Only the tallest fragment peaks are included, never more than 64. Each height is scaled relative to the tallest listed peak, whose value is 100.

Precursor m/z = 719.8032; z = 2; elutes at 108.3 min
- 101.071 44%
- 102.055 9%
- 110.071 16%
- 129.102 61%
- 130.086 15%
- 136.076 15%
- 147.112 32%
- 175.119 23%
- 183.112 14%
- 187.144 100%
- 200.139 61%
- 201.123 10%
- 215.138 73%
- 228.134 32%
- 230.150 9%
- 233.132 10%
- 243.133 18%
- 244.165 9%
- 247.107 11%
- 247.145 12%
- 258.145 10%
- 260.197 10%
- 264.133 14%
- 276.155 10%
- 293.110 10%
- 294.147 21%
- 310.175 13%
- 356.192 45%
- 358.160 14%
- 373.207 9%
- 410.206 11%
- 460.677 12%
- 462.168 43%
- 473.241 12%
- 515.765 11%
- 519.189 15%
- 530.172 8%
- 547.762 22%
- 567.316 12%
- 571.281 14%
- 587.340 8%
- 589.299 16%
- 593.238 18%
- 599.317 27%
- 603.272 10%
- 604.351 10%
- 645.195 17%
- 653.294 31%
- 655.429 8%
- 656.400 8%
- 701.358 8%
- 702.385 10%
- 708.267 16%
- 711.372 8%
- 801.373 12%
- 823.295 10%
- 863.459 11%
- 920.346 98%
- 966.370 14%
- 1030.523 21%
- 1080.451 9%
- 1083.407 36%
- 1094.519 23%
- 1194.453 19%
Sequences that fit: {"NLQYPDDSDDEK": "secure"}
Elemental formula: C59H87N15O27
Calculated monoisotopic mass: 1437.5896 Da
Error: +1.6 ppm
Share of listed intensity explained: 41%
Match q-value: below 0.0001
Observed mass: 1437.592 Da
Order taken from the database: N1-L2, S8-D10
Annotated peaks: imm. Q at 101.071; imm. E at 102.055; y(1)-H2O at 129.102; y(1)-NH3 at 130.086; imm. Y at 136.076; y(1) at 147.112; a(2) at 200.139; b(2) at 228.134; y(2)-H2O at 258.145; y(2) at 276.155; b(3) at 356.192; y(8)++ at 460.677; int PDDSD at 530.172; y(5) at 593.238; int PDDSDD at 645.195; y(6) at 708.267; y(7) at 823.295; y(8) at 920.346; y(9) at 1083.407

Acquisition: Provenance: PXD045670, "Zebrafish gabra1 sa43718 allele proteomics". organism=Danio rerio. Proteomics of whole brain homogenates from zebrafish larvae carrying the gabra1 sa43718 nonsense allele compared with wildtype siblings. Pools of nine brains per genotype with two biological replicates were analysed to find proteins with abnormal expression after loss of gabra1 function. Sample conditions: material: whole brain homogenate. Digested with trypsin. The instrument in this experiment was Q Exactive.